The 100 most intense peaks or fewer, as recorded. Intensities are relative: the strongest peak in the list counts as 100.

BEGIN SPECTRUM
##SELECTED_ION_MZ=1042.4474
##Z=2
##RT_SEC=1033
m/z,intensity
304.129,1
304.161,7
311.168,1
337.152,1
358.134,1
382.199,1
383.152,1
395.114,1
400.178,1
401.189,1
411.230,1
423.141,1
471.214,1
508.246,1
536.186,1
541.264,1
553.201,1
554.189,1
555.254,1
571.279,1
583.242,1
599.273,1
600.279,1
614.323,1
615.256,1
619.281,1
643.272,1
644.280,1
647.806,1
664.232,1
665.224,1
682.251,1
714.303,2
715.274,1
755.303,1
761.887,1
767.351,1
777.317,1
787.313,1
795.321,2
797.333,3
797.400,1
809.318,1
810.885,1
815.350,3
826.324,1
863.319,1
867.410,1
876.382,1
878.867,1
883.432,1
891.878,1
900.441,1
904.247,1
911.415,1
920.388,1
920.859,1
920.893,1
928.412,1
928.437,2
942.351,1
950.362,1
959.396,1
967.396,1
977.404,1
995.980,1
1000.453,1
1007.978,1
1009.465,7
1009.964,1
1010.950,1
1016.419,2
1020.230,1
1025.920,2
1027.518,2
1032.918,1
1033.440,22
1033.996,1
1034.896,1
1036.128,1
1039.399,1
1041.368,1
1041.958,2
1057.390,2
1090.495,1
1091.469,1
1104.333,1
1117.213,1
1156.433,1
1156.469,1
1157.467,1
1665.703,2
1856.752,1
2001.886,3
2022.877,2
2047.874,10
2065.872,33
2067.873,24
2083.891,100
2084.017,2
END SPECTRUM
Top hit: LNGDAQDTIVDMLENC[+47.9847]ER, 35%
Peak identities: precursor (2083.891), precursor-H2O²⁺ (1033.440), y2 (304.161), b8 (815.350), b8-H2O (797.333), y8 (1057.390), b9 (928.437), b7 (714.303), b10 (1027.518), b5 (471.214), b9-NH3 (911.415), y16 (1856.752), b4 (400.178), b6 (599.273), y9 (1156.469), y17-NH3²⁺ (977.404), y8-H2O (1039.399), a6 (571.279), y9 13C (1157.467), a9 (900.441), y7 (942.351), b4-NH3 (383.152)

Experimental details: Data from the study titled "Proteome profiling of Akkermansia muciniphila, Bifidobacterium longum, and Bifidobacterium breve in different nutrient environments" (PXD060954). Species: Akkermansia muciniphila ATCC BAA-835. Recorded for this sample: strain: ATCC BAA-835; treatment: monoculture; medium: BHI base medium; material: cell pellet; time: 24 h. The protease here was trypsin. MS instrument: timsTOF Pro.